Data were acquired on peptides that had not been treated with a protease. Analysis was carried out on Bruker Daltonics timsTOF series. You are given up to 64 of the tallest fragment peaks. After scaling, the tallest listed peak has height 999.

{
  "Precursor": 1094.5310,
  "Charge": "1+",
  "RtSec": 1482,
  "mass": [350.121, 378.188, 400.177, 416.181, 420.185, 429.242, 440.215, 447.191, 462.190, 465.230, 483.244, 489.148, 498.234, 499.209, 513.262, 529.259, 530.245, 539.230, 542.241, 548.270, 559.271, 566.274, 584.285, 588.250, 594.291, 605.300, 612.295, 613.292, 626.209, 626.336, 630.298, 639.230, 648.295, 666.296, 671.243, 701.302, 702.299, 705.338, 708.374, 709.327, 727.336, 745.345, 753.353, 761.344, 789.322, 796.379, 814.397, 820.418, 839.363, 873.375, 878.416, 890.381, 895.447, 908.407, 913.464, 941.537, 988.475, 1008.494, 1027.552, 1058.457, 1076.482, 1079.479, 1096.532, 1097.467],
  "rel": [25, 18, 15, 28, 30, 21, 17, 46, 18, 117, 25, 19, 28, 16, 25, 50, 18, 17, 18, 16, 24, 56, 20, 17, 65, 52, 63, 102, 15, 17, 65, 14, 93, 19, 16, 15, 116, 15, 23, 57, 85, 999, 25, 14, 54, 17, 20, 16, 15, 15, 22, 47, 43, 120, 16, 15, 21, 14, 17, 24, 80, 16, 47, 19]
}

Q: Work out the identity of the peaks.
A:
* 465.230 = y4
* 566.274 = y5
* 416.181 = b4
* 529.259 = b5
* 630.298 = b6
* 727.336 = b7
* 814.397 = b8
* 913.464 = b9
* 548.270 = y5-H2O
* 612.295 = b6-H2O
* 613.292 = b6-NH3
* 709.327 = b7-H2O
* 796.379 = b8-H2O
* 895.447 = b9-H2O
* 1076.482 = parent-H2O

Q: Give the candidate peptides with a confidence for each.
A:
1) ETANITPSVY: 99%